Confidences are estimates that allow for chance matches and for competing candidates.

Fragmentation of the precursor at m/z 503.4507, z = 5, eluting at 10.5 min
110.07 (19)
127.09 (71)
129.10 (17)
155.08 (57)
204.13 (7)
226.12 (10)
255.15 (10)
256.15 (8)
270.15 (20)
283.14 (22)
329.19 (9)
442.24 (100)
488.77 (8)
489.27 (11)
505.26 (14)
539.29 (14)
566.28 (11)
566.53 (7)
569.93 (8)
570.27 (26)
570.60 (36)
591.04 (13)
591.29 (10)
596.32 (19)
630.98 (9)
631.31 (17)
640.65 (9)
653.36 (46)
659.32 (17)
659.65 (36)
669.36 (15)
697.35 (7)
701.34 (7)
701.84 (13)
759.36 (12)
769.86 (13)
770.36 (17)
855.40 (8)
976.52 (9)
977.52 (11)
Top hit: GPVGPHGPP(ox)GKDGSSGHP(ox)GPIGPP(ox)GPR
Confidence: 0.30
Peak assignments:
110.07  imm(H)
127.09  a2
155.08  b2
255.15  y2-17
270.15  y5^2
329.19  y3
442.24  y4
488.77  y10^2
539.29  y5
569.93  b19^3
596.32  y6
976.52  y10

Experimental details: Sampled organism(s): Rattus norvegicus. For digestion, trypsin was used. Precursors were fragmented using HCD; instrument: Orbitrap Fusion.